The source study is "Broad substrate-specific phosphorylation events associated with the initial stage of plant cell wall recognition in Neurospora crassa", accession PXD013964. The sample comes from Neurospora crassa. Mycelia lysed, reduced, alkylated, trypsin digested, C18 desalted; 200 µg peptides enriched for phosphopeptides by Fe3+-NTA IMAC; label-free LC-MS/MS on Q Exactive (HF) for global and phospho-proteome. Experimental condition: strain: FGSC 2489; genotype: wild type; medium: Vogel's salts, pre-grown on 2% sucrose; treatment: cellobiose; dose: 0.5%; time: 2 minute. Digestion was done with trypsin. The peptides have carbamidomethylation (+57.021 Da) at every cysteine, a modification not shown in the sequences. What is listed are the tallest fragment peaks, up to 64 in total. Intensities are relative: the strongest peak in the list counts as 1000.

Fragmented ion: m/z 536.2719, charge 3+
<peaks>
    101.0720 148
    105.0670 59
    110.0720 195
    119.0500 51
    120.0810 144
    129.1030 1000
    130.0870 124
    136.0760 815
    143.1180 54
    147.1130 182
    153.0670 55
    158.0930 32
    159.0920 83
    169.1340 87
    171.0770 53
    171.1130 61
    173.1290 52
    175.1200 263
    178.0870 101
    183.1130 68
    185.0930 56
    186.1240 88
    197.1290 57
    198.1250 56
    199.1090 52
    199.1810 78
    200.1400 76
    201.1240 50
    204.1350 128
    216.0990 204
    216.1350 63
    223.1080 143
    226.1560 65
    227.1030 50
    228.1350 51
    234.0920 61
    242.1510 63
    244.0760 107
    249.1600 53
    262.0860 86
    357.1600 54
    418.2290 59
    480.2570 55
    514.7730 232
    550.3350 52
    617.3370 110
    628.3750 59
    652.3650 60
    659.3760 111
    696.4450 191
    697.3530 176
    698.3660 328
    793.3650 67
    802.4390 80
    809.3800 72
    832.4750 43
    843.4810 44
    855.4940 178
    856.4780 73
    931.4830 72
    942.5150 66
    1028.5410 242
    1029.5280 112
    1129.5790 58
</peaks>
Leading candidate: YSQVTPEQERLEK
P(correct): 0.90
Close rivals: nothing close
PTMs: none | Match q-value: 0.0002 | Protein: Eukaryotic translation initiation factor 3 subunit C (nip-1, Q7SBD4) | Protein positions: 595-607 | Organism: Neurospora crassa | Neutral mass: 1605.794 Da | Order taken from the database: Y1-V4, Q8-E12
Ion assignments: 101.0720 is imm. Q | 129.1030 is y1-H2O | 130.0870 is y1-NH3 | 136.0760 is imm. Y | 147.1130 is y1 | 223.1080 is a2 | 514.7730 is y8^2 | 802.4390 is y6 | 931.4830 is y7 | 1028.5410 is y8 | 1129.5790 is y9